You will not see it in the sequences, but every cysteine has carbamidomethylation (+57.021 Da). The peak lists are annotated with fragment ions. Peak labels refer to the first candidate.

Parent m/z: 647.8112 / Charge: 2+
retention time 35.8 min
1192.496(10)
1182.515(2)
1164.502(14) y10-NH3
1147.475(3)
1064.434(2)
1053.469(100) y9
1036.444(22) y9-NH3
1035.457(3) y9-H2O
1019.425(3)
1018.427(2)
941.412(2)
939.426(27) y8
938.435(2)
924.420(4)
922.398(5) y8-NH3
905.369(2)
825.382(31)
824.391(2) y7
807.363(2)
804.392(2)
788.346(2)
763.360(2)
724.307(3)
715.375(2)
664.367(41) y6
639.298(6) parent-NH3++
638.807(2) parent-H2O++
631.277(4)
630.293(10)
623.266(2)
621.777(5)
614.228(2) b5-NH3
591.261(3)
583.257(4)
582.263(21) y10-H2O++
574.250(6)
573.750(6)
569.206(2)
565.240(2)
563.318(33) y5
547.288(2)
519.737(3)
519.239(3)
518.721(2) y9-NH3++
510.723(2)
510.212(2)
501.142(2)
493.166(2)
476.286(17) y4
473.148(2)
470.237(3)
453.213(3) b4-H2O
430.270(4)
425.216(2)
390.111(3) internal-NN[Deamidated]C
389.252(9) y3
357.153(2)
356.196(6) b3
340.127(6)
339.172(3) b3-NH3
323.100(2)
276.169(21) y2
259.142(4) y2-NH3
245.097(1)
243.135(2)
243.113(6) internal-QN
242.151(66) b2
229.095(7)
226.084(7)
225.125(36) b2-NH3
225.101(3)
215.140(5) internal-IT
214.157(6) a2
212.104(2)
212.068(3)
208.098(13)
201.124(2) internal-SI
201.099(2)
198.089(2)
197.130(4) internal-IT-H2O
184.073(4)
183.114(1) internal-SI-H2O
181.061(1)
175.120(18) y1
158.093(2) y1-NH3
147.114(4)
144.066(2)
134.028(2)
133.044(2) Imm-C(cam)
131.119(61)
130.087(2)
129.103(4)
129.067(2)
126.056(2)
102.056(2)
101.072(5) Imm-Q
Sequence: LQNN[Deamidated]CTSSITR
Confidence: 99%
Protein's organism: Homo sapiens
Observed mass: 1293.608 Da
Order not shown by the fragments: L1-Q2

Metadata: This one is from Homo sapiens. Sample details: method: Q Exactive, LC-MS/MS. Cleavage enzyme: trypsin. Fragmentation: HCD.